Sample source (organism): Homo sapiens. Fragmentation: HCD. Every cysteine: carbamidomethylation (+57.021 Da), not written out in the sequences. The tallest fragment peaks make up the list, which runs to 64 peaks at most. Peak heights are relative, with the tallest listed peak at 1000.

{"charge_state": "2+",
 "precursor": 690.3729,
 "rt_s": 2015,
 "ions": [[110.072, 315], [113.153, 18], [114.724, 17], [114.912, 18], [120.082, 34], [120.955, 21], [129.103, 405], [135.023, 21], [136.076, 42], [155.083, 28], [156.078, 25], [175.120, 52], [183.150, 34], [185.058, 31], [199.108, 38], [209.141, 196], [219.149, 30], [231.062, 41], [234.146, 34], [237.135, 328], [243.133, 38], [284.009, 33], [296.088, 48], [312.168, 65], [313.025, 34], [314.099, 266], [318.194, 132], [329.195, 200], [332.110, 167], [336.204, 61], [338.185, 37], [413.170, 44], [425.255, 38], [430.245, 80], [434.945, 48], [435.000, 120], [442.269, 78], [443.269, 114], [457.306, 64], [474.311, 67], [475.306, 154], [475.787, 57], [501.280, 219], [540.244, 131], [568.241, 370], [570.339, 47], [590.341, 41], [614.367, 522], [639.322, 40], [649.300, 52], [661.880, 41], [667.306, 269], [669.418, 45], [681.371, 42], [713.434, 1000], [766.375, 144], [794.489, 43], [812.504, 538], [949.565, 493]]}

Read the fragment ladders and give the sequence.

For the precursor at m/z 690.3729 in charge state 2+, the neutral mass is 1378.731 Da.

From a start of water plus a proton (19.018), the y ions read from the C-terminal end:
y1 175.120: +156.102 = R
y3 329.195: +154.075 = a gap consistent with G + P
y4 430.245: +101.050 = T
y5 501.280: +71.035 = A
y6 614.367: +113.087 = L/I
y7 713.434: +99.067 = V
y8 812.504: +99.070 = V
y9 949.565: +137.061 = H
Step from the final y ion to the whole peptide (MH+): 430.17 = a stretch of undetermined residues

Starting from a proton (1.007), the b series reads from the N-terminus:
b2 231.062: +230.055 = a mass that would fit D + D
b3 332.110: +101.048 = T
b5 568.241: +236.131 = a gap consistent with H + V
b6 667.306: +99.065 = V
b7 766.375: +99.069 = V

Joining the ladders at b 332.110 and y 949.565: 99.07 = V

Result: <gap 230.055>TVHVVLAT<gap 154.075>R, incomplete where a mass is shown. L stands for leucine or isoleucine, which have the same mass.

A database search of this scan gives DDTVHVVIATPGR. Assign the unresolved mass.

Gap 230.055 -> DD (230.054)
Gap 154.075 -> PG (154.074)
The whole peptide comes to 1378.720 Da, against 1378.731 measured.

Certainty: 0.99
What each peak is: 713.434 y7; 812.504 y8; 614.367 y6; 949.565 y9; 568.241 b5; 237.135 int. VH; 110.072 immonium H; 667.306 b6; 314.099 b3-18; 501.280 y5; 329.195 y3; 209.141 int. VH-28; 332.110 b3; 766.375 b7; 540.244 a5; 430.245 y4; 312.168 y3-17; 336.204 int. VHV; 175.120 y1; 649.300 b6-18; 413.170 b4-18; 794.489 y8-18; 681.371 precursor-18^2+; 231.062 b2; 199.108 int. TP; 338.185 int. TVH; 155.083 int. PG